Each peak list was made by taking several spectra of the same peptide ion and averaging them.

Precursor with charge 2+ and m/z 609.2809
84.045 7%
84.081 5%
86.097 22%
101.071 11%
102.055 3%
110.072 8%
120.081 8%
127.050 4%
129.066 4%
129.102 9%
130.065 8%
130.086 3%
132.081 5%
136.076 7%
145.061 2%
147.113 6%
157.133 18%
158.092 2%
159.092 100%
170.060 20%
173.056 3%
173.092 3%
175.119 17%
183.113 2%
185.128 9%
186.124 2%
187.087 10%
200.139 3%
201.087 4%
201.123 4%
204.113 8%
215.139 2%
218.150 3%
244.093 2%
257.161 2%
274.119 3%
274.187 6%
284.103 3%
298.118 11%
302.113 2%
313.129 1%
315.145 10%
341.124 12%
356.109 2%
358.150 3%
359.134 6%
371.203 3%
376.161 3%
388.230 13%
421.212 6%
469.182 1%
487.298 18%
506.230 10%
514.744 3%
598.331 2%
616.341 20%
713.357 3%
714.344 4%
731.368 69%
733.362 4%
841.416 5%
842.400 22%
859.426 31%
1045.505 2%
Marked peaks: 159.092 Imm-W, 731.368 y6, 859.426 y7, 842.400 y7-NH3, 616.341 y5, 487.298 y4, 175.119 y1, 388.230 y3, 341.124 b3-H2O, 101.071 Imm-Q, 315.145 WQ internal, 84.045 Imm-E-H2O, 359.134 b3, 421.212 y7-H2O²⁺, 274.187 y2, 841.416 y7-H2O, 714.344 y6-NH3, 173.056 b2, 102.055 Imm-E, 514.744 y8-NH3²⁺, 713.357 y6-H2O, 274.119 DW-CO internal, 371.203 y3-NH3, 302.113 DW internal, 1045.505 y8, 598.331 y5-H2O, 145.061 a2, 158.092 y1-NH3, 244.093 QN[+0.9840] internal, 257.161 y2-NH3, 469.182 b4-H2O
Possible sequences:
  GDWQN[+0.9840]EVNVR	high
Theoretical neutral mass: 1216.5473 Da
Matched intensity: 65%
Residues the ladder does not order: G1-D2

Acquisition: The sample was obtained from Escherichia coli. The technique used to fragment the peptides was HCD.